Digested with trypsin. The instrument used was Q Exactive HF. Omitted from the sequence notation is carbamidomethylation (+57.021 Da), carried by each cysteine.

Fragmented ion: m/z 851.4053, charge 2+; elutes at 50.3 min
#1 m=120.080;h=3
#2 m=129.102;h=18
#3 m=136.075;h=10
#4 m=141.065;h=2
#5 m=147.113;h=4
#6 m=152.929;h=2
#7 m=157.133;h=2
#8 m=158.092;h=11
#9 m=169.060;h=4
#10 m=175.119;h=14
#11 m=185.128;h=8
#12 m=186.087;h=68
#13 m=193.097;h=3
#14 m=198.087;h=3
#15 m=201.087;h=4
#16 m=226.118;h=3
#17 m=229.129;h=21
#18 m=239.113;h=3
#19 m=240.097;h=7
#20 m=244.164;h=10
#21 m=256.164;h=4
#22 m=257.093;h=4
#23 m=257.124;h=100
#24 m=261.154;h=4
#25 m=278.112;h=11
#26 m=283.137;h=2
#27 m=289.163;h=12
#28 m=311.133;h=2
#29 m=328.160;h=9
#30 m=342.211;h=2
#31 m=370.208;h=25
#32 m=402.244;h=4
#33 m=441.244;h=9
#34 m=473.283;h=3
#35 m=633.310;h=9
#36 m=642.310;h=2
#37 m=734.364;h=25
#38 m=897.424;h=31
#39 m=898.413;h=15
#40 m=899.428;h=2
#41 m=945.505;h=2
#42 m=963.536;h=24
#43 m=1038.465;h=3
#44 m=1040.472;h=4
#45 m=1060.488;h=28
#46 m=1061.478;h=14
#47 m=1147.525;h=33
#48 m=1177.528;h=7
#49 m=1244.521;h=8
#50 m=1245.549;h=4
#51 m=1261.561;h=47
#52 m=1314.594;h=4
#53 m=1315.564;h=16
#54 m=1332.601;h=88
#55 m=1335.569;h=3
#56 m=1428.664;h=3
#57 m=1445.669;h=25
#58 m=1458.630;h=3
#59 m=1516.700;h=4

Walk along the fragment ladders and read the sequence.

Charge 2+ and m/z 851.4053 put the neutral mass of the precursor at 1700.796 Da.

Reading from the C-terminal end, the y series starts at water plus a proton (19.018):
y1 175.119: +156.101 = R
y2 289.163: +114.044 = N
y3 402.244: +113.081 = L/I
y4 473.283: +71.039 = A
y5 633.310: +160.027 = C(+57.02)
y6 734.364: +101.054 = T
y7 897.424: +163.060 = Y
y8 1060.488: +163.064 = Y
y9 1147.525: +87.037 = S
y10 1261.561: +114.036 = N
y11 1332.601: +71.040 = A
y12 1445.669: +113.068 = L/I
y13 1516.700: +71.031 = A
Whole peptide (MH+) minus the last y ion: 185.10 = a mass that would fit G + K

b ions read from the N-terminal end; the starting point is a proton (1.007):
b2 186.087: +185.080 = a mass that would fit A + N, or G + Q
b3 257.124: +71.037 = A
b4 370.208: +113.084 = L/I
b5 441.244: +71.036 = A
b7 642.310: +201.066 = a mass that would fit N + S

Together the steps give [gap 185.080]ALANSYYTCALNR, with each open stretch written as its mass. I and L are not distinguished.

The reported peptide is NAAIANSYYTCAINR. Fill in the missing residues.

NA weighs 185.080, for the gap of 185.080.
Calculated mass 1700.794 Da; observed 1700.796 Da.

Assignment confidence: 99%
Marked peaks: 136.075 = Y immonium; 157.133 = internal-AI-CO; 158.092 = a2; 169.060 = b2-NH3; 175.119 = y1; 185.128 = internal-AI; 186.087 = b2; 229.129 = a3; 239.113 = b3-H2O; 240.097 = b3-NH3; 256.164 = internal-AAI; 257.124 = b3; 289.163 = y2; 342.211 = a4; 370.208 = b4; 402.244 = y3; 441.244 = b5; 473.283 = y4; 633.310 = y5; 642.310 = b7; 734.364 = y6; 897.424 = y7; 1060.488 = y8; 1147.525 = y9; 1244.521 = y10-NH3; 1261.561 = y10; 1314.594 = y11-H2O; 1315.564 = y11-NH3; 1332.601 = y11; 1428.664 = y12-NH3; 1445.669 = y12; 1516.700 = y13